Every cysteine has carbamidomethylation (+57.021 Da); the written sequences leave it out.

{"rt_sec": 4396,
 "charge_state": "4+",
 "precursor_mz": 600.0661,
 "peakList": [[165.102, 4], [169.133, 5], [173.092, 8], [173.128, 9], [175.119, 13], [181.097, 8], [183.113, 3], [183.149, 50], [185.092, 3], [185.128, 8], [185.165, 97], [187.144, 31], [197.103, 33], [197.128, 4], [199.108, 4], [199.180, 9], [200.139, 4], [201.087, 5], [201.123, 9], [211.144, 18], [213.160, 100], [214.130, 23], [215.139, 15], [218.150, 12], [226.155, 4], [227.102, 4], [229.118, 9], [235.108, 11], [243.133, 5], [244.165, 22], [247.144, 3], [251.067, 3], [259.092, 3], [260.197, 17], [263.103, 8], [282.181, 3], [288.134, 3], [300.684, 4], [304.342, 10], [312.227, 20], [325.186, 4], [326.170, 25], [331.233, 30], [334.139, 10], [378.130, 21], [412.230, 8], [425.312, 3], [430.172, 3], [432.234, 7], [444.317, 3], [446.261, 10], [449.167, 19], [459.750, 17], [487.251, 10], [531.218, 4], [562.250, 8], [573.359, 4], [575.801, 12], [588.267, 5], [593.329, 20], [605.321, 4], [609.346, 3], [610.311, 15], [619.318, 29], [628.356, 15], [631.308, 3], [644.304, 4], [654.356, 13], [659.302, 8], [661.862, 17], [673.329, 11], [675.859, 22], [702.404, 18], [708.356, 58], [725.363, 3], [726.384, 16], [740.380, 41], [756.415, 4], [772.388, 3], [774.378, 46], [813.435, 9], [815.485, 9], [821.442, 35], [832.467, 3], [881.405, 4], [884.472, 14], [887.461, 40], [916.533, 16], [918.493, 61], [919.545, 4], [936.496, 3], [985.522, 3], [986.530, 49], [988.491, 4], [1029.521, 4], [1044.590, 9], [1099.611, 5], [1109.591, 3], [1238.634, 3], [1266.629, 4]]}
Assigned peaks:
ion	m/z
y8	918.493
y6	708.356
b14 2+	740.380
y7	821.442
b2-NH3	197.103
y3	331.233
b12 2+	619.318
int(PLD)	326.170
b2	214.130
b13 2+	675.859
int(DFD)	378.130
y5	593.329
int(DFDA)	449.167
y8 2+	459.750
y2	260.197
b12-H2O 2+	610.311
b6	654.356
b11 2+	575.801
int(FDA)	334.139
y4	446.261
int(PLDFDA)	659.302
b4	412.230
int(PLDFD)	588.267
y9-H2O	1029.521
Candidate sequences:
1) GRPTIEGRPGESLEPLDFDALK (prob. 99%)
PTMs: none
Formula: C105H169N29O35
Mass error: +0.7 ppm
Explained intensity: 37%
Bond coverage: 13 of 21
Measured neutral mass: 2396.235 Da
Stretches of unproven order: G1-R2, P3-T4, I5-E6, G7-E11, L21-K22
Probable second peptide in the scan: FQRPVQGATLEEILAK, 3+, precursor 600.67. Ions: y2 218.150, b3 432.234, y4 444.317, y5 573.359, b5 628.356, y6 702.404, b6 756.415, b7 813.435, y7 815.485, b8 884.472, y8 916.533, b9 985.522, y10 1044.590

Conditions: Cleaved with trypsin. Measurements were performed with Q Exactive as the instrument.